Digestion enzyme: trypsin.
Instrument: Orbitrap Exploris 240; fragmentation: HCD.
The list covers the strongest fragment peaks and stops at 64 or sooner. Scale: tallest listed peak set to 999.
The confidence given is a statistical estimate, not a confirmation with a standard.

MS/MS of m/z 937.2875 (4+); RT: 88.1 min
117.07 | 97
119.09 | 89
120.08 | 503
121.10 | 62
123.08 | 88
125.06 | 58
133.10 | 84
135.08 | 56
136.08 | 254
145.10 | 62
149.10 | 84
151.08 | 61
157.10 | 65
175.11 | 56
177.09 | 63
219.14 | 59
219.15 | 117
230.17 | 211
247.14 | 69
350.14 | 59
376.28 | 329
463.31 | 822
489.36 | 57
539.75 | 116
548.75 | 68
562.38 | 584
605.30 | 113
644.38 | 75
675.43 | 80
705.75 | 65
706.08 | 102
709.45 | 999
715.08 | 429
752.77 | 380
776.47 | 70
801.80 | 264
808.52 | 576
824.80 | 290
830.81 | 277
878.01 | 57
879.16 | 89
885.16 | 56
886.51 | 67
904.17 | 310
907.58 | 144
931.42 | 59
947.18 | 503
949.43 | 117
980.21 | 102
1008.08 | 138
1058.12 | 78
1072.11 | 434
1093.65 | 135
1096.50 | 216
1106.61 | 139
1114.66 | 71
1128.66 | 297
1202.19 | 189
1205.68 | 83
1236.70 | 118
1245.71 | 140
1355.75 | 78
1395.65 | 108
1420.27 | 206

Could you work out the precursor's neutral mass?
With 1.00728 as the proton mass, (m/z − 1.00728) × 4 = 3745.121 Da.

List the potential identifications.
(+229.16)-VSVEIEK(+229.16)PREELFQLFSYGEVVFVSK(+229.16) - 99%

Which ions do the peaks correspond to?
376.28 y1 +K(+229.16)
463.31 y2 +S
562.38 y3 +V
709.45 y4 +F
808.52 y5 +V
907.58 y6 +V
1093.65 y8 +GE
644.38 b4
886.51 b6 +IE
878.01 b11++
1008.08 b13++ +LF
1072.11 b14++ +Q
715.08 b14+++
1128.66 b15++ +L
752.77 b15+++
1202.19 b16++ +F
801.80 b16+++
1245.71 b17++ +S
830.81 b17+++
885.16 b18+++ +Y
1355.75 b19++ +G
904.17 b19+++
1420.27 b20++ +E
947.18 b20+++
980.21 b21+++ +V
1236.70 b17-H2O++
219.15 internal VF-CO
247.14 internal VF
350.14 internal YGE
120.08 Imm-F
136.08 Imm-Y
230.17 whole tag

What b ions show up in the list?
b4, b6, b11, b13, b14, b15, b16, b17, b18, b19, b20 and b21.

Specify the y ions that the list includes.
y1, y2, y3, y4, y5, y6 and y8.

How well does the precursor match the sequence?
The error is +6.9 ppm relative to the theoretical m/z of 937.2810.

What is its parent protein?
Ketohexokinase (Khk, P97328), residues 168 to 193.